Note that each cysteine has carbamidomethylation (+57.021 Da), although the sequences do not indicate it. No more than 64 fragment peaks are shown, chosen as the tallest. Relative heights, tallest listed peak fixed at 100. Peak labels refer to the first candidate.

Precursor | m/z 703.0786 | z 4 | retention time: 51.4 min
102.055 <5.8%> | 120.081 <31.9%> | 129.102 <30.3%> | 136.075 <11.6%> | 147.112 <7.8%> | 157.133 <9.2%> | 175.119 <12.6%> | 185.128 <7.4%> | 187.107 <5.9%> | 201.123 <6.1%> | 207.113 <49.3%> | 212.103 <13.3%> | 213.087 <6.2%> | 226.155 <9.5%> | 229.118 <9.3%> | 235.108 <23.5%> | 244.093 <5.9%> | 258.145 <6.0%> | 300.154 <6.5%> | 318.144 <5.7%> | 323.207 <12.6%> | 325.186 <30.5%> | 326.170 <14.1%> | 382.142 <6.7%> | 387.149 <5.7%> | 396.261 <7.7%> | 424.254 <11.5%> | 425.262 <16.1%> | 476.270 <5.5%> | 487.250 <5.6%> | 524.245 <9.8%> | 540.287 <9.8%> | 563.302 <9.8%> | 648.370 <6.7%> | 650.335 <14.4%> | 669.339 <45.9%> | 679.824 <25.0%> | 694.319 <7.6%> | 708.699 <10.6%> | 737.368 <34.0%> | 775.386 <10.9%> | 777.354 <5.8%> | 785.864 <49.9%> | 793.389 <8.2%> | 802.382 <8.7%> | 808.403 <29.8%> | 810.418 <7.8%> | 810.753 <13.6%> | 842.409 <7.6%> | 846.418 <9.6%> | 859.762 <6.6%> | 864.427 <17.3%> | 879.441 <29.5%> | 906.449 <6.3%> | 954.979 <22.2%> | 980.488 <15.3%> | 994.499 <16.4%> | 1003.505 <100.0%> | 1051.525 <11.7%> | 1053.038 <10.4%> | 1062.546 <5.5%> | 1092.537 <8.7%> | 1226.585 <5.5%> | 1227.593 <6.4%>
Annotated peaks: a1 at 102.055; imm. F at 120.081; y1-18 at 129.102; imm. Y at 136.075; y1 at 147.112; b2 at 258.145; int ALD at 300.154; y4 at 476.270; y5 at 563.302; y6 at 650.335; b5 at 694.319; y7 at 737.368; b6-18 at 775.386; b6 at 793.389; y8 at 808.403; b7-18 at 846.418; b7 at 864.427; y9 at 879.441; y10 at 980.488; y11 at 1051.525; b9 at 1092.537
Assignment: EKLCYVALDFENEM[Oxidation]ATAASSSSLEK
Confidence: 0.99
Mods: oxidation on M14
Elemental formula: C119H189N29O45S2
Share of listed intensity explained: 32%
Neutral mass: 2808.285 Da
Probably co-isolated: SFM[Oxidation]PNLVPPKIPDGERVDFDDIHR, charge 4, m/z 703.35; its peaks: y1 at 175.119; b2 at 235.108; b3 at 382.142; y3 at 425.262; y4 at 540.287; y6 at 802.382

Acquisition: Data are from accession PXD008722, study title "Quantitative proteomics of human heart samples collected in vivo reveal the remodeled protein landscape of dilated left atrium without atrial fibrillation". Sample from Homo sapiens. Sample details: material: right atrium biopsy; clinical group: mitral valve regurgitation; fraction: 2. Proteins were subjected to digestion with trypsin. The instrument in this experiment was Q Exactive; ions were fragmented by HCD.